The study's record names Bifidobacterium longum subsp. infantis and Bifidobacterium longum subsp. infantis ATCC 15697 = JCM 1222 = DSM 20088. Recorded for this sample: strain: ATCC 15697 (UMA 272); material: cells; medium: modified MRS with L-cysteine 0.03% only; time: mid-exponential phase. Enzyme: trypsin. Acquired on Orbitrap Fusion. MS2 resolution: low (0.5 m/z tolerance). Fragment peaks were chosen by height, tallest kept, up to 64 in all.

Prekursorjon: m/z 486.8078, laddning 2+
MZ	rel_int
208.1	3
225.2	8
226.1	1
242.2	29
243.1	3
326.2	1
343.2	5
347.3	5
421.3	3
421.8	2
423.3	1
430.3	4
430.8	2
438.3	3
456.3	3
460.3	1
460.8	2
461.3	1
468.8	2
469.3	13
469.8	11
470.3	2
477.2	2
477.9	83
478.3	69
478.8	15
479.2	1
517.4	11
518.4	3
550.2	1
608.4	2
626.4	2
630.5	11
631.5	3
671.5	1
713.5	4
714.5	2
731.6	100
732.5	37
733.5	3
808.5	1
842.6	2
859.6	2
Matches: {"LQTLGLSLK": "near certain, 99%"}
Mass error: -0.5 ppm; Intensity explained: 68%; Bonds covered: 5 of 8; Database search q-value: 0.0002; Protein's organism: Bifidobacterium longum
Peak annotations: 347.3 = y3; 517.4 = y5; 630.5 = y6; 731.6 = y7; 430.3 = y8++; 242.2 = b2; 343.2 = b3; 456.3 = b4; 626.4 = b6; 421.3 = y8-H2O++; 225.2 = b2-NH3; 438.3 = b4-H2O; 477.9 = prec-H2O++; 518.4 = y5 M+1; 631.5 = y6 M+1; 732.5 = y7 M+1